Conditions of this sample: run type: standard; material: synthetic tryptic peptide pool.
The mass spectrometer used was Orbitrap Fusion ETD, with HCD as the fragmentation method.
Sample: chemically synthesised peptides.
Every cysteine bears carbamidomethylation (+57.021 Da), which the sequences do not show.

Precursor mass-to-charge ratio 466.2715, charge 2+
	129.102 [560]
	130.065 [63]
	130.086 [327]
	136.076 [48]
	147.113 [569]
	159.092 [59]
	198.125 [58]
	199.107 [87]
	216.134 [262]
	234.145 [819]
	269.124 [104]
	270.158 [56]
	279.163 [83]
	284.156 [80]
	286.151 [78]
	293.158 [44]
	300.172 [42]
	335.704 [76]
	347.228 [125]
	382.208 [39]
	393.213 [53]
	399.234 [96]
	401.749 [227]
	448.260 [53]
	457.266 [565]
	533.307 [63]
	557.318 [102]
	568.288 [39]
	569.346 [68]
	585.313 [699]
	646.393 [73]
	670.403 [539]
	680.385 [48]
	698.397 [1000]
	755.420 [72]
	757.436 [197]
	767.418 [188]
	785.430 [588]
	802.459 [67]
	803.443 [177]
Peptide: ERLWLSK
Posterior probability: 0.95
Modified residues: none; Theoretical neutral mass: 930.5287 Da; Mass error: -0.3 ppm; Explained intensity: 89%; Bonds covered: 6 of 6; Measured neutral mass: 930.528 Da
What each peak is:
129.10: y1-H2O
130.09: y1-NH3
147.11: y1
159.09: imm(W)
216.13: y2-H2O
234.15: y2
269.12: b2-NH3
284.16: b4-H2O 2+
286.15: b2
293.16: b4 2+
300.17: internal LW
347.23: y3
382.21: b3-NH3
399.23: b3
401.75: y6 2+
457.27: parent-H2O 2+
533.31: y4
557.32: a4
568.29: b4-NH3
585.31: b4
646.39: y5
670.40: a5
680.39: b5-H2O
698.40: b5
757.44: a6
767.42: b6-H2O
785.43: b6